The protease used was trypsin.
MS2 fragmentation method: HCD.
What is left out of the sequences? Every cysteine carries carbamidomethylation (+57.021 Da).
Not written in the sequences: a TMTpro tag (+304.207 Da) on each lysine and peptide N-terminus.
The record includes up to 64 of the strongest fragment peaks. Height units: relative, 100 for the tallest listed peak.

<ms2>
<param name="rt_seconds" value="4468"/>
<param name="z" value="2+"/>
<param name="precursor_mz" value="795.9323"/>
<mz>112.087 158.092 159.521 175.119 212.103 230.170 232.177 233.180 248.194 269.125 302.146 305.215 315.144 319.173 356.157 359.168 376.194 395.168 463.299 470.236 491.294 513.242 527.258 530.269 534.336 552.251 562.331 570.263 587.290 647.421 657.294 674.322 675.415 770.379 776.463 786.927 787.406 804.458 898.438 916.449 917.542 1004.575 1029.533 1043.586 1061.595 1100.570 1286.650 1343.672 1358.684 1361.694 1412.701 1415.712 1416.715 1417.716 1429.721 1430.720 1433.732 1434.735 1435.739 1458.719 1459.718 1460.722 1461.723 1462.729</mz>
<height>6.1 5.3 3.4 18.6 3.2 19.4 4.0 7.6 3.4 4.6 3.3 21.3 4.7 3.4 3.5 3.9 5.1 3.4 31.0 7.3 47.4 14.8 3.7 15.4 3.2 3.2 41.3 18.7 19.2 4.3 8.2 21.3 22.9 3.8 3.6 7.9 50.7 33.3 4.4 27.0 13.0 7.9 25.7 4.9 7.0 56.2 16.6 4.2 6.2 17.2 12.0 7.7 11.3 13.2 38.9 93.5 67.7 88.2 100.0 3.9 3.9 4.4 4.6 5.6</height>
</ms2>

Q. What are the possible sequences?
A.
#1 WAIELSGPGGGSR - 0.99

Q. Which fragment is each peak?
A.
112.09 immonium R-NH3
158.09 y1-NH3
175.12 y1
212.10 int. GPG
269.13 int. GPGG
302.15 y3-NH3
305.22 cleaved tag
319.17 y3
356.16 int. PGGGS
359.17 y4-NH3
376.19 y4
463.30 a1
491.29 b1
513.24 y6-NH3
530.27 y6
534.34 a2
562.33 b2
570.26 y7-NH3
587.29 y7
647.42 a3
657.29 y8-NH3
674.32 y8
675.42 b3
770.38 y9-NH3
776.46 a4
786.93 prec-H2O 2+
787.41 y9
804.46 b4
898.44 y10-H2O
916.45 y10
917.54 b5
1004.58 b6
1029.53 y11
1043.59 b7-H2O
1061.60 b7
1100.57 y12

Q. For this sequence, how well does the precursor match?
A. The calculated m/z equals 795.9316; accordingly, the error equals +0.9 ppm.

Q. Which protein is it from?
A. ER membrane protein complex subunit 4 (EMC4, Q5J8M3, Homo sapiens), residues 17 to 29.

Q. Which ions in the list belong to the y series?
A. y1, y3, y4, y6, y7, y8, y9, y10, y11 and y12.